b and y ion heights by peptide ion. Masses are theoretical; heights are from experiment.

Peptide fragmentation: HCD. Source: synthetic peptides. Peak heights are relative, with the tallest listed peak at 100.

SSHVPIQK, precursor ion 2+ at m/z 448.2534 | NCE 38
picco 147.113: 29.0 "y1"
picco 175.071: 3.0 "b2"
picco 254.629: 3.0 "b5 2+"
picco 275.171: 20.0 "y2"
picco 312.130: 100.0 "b3"
picco 388.255: 6.0 "y3"
picco 404.737: 1.0 "y7 2+"
picco 411.199: 43.0 "b4"
picco 485.308: 38.0 "y4"
picco 508.251: 13.0 "b5"
picco 584.377: 11.0 "y5"
picco 621.336: 5.0 "b6"
picco 721.436: 1.0 "y6"

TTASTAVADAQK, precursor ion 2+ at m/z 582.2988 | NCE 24
picco 147.113: 6.0 "y1"
picco 203.103: 63.0 "b2"
picco 274.140: 11.0 "b3"
picco 275.171: 3.0 "y2"
picco 346.208: 9.0 "y3"
picco 361.172: 14.0 "b4"
picco 402.217: 2.0 "y8 2+"
picco 445.733: 2.0 "y9 2+"
picco 461.235: 17.0 "y4"
picco 462.219: 6.0 "b5"
picco 481.251: 6.0 "y10 2+"
picco 531.775: 7.0 "y11 2+"
picco 532.273: 43.0 "y5"
picco 533.257: 16.0 "b6"
picco 631.341: 53.0 "y6"
picco 632.325: 16.0 "b7"
picco 702.378: 56.0 "y7"
picco 803.426: 44.0 "y8"
picco 818.389: 2.0 "b9"
picco 889.426: 1.0 "b10"
picco 890.458: 62.0 "y9"
picco 961.495: 100.0 "y10"
picco 1017.485: 2.0 "b11"
picco 1062.543: 2.0 "y11"

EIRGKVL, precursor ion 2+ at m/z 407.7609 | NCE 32
picco 132.102: 34.0 "y1"
picco 231.170: 10.0 "y2"
picco 292.679: 1.0 "b5 2+"
picco 342.214: 45.0 "b6 2+"
picco 343.240: 8.0 "y6 2+"
picco 399.235: 9.0 "b3"
picco 416.287: 1.0 "y4"
picco 456.257: 3.0 "b4"
picco 572.388: 8.0 "y5"
picco 584.352: 100.0 "b5"
picco 683.420: 27.0 "b6"
picco 685.472: 2.0 "y6"

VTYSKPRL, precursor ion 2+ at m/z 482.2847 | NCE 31
picco 201.123: 25.0 "b2"
picco 288.203: 2.0 "y2"
picco 300.695: 7.0 "y5 2+"
picco 382.227: 52.0 "y6 2+"
picco 385.256: 31.0 "y3"
picco 432.751: 61.0 "y7 2+"
picco 513.351: 19.0 "y4"
picco 600.383: 79.0 "y5"
picco 763.446: 100.0 "y6"
picco 864.494: 28.0 "y7"

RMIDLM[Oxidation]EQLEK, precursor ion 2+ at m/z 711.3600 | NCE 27
picco 147.113: 75.0 "y1"
picco 276.155: 50.0 "y2"
picco 389.239: 25.0 "y3"
picco 453.215: 50.0 "b7 2+"
picco 516.260: 100.0 "b4"
picco 629.344: 25.0 "b5"
picco 776.379: 25.0 "b6"
picco 905.422: 50.0 "b7"
picco 906.460: 50.0 "y7"
picco 1033.480: 75.0 "b8"
picco 1146.565: 50.0 "b9"
picco 1275.607: 50.0 "b10"

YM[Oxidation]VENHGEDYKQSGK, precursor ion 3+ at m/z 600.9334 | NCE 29
picco 147.113: 4.0 "y1"
picco 204.134: 5.0 "y2"
picco 291.166: 10.0 "y3"
picco 311.106: 22.0 "b2"
picco 355.695: 12.0 "y6 2+"
picco 395.663: 1.0 "b6 2+"
picco 410.174: 4.0 "b3"
picco 419.225: 7.0 "y4"
picco 506.241: 4.0 "y9 2+"
picco 547.320: 4.0 "y5"
picco 574.770: 11.0 "y10 2+"
picco 631.792: 16.0 "y11 2+"
picco 696.313: 23.0 "y12 2+"
picco 710.383: 10.0 "y6"
picco 745.847: 100.0 "y13 2+"
picco 819.365: 33.0 "y14 2+"
picco 825.410: 6.0 "y7"
picco 954.453: 3.0 "y8"
picco 1011.474: 13.0 "y9"
picco 1091.410: 2.0 "b9"

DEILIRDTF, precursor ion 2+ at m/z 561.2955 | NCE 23
picco 166.086: 15.0 "y1"
picco 245.077: 84.0 "b2"
picco 267.134: 3.0 "y2"
picco 358.161: 62.0 "b3"
picco 382.161: 2.0 "y3"
picco 382.719: 2.0 "y6 2+"
picco 439.261: 23.0 "y7 2+"
picco 471.245: 27.0 "b4"
picco 478.756: 9.0 "b8 2+"
picco 538.262: 35.0 "y4"
picco 584.329: 6.0 "b5"
picco 651.346: 71.0 "y5"
picco 740.430: 6.0 "b6"
picco 764.430: 100.0 "y6"
picco 855.457: 4.0 "b7"
picco 877.514: 39.0 "y7"
picco 956.505: 15.0 "b8"

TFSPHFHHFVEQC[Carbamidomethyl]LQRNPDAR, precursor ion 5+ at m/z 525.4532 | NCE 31
picco 175.119: 8.0 "y1"
picco 229.622: 9.0 "y4 2+"
picco 246.156: 100.0 "y2"
picco 249.123: 12.0 "b2"
picco 361.183: 7.0 "y3"
picco 364.694: 7.0 "y6 2+"
picco 428.723: 21.0 "y7 2+"
picco 458.236: 7.0 "y4"
picco 485.265: 24.0 "y8 2+"
picco 496.230: 8.0 "b8 2+"
picco 565.280: 22.0 "y9 2+"
picco 569.765: 7.0 "b9 2+"
picco 570.267: 4.0 "b5"
picco 572.279: 7.0 "y5"
picco 590.622: 12.0 "y14 3+"
picco 619.299: 4.0 "b10 2+"
picco 629.309: 18.0 "y10 2+"
picco 636.308: 3.0 "y15 3+"
picco 683.820: 10.0 "b11 2+"
picco 685.331: 14.0 "y16 3+"
picco 693.831: 36.0 "y11 2+"
picco 731.017: 9.0 "y17 3+"
picco 743.365: 31.0 "y12 2+"
picco 747.849: 9.0 "b12 2+"
picco 763.368: 12.0 "y18 3+"
picco 816.899: 21.0 "y13 2+"
picco 854.394: 3.0 "b7"
picco 884.407: 8.0 "b14 2+"
picco 953.958: 6.0 "y15 2+"

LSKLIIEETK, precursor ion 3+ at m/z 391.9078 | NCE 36
picco 147.113: 62.0 "y1"
picco 201.123: 6.0 "b2"
picco 248.160: 100.0 "y2"
picco 329.218: 48.0 "b3"
picco 377.203: 24.0 "y3"
picco 442.302: 49.0 "b4"
picco 506.246: 52.0 "y4"
picco 555.386: 17.0 "b5"
picco 619.330: 48.0 "y5"
picco 732.414: 22.0 "y6"
picco 845.498: 25.0 "y7"

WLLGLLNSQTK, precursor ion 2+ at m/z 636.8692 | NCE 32
picco 147.113: 5.0 "y1"
picco 248.160: 6.0 "y2"
picco 300.171: 60.0 "b2"
picco 376.219: 5.0 "y3"
picco 413.255: 6.0 "b3"
picco 463.251: 15.0 "y4"
picco 470.276: 5.0 "b4"
picco 487.287: 3.0 "y9 2+"
picco 577.294: 25.0 "y5"
picco 583.360: 3.0 "b5"
picco 690.378: 32.0 "y6"
picco 803.462: 10.0 "y7"
picco 860.484: 66.0 "y8"
picco 973.568: 100.0 "y9"
picco 1086.652: 17.0 "y10"

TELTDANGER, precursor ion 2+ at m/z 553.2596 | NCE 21
picco 175.119: 4.1 "y1"
picco 231.098: 100.0 "b2"
picco 344.182: 28.6 "b3"
picco 361.183: 6.1 "y3"
picco 438.215: 24.5 "y8 2+"
picco 445.229: 12.2 "b4"
picco 475.226: 8.2 "y4"
picco 502.736: 4.1 "y9 2+"
picco 546.263: 14.3 "y5"
picco 560.256: 4.1 "b5"
picco 631.293: 2.0 "b6"
picco 661.290: 34.7 "y6"
picco 762.338: 75.5 "y7"
picco 875.422: 100.0 "y8"

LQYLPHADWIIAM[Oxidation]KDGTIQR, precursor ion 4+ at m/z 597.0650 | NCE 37
picco 175.119: 21.0 "y1"
picco 242.150: 52.0 "b2"
picco 303.178: 8.0 "y2"
picco 405.213: 14.0 "b3"
picco 409.230: 16.0 "y7 2+"
picco 416.262: 8.0 "y3"
picco 469.740: 1.0 "b8 2+"
picco 482.748: 12.0 "y8 2+"
picco 517.309: 6.0 "y4"
picco 518.266: 16.0 "y9 2+"
picco 562.780: 2.0 "b9 2+"
picco 574.331: 100.0 "y5"
picco 574.808: 10.0 "y10 2+"
picco 590.970: 18.0 "y15 3+"
picco 615.350: 2.0 "b5"
picco 623.321: 19.0 "y16 3+"
picco 623.650: 13.0 "b16 3+"
picco 631.350: 4.0 "y11 2+"
picco 689.358: 89.0 "y6"
picco 724.390: 4.0 "y12 2+"
picco 781.903: 5.0 "y13 2+"
picco 817.453: 51.0 "y7"
picco 885.951: 10.0 "y15 2+"
picco 906.461: 2.0 "b15 2+"
picco 934.478: 13.0 "y16 2+"
picco 934.972: 13.0 "b16 2+"
picco 938.473: 2.0 "b8"
picco 964.488: 12.0 "y8"
picco 1035.525: 23.0 "y9"
picco 1124.552: 5.0 "b9"
picco 1148.609: 11.0 "y10"
picco 1237.636: 3.0 "b10"
picco 1261.693: 2.0 "y11"
picco 1447.773: 2.0 "y12"
picco 1562.800: 2.0 "y13"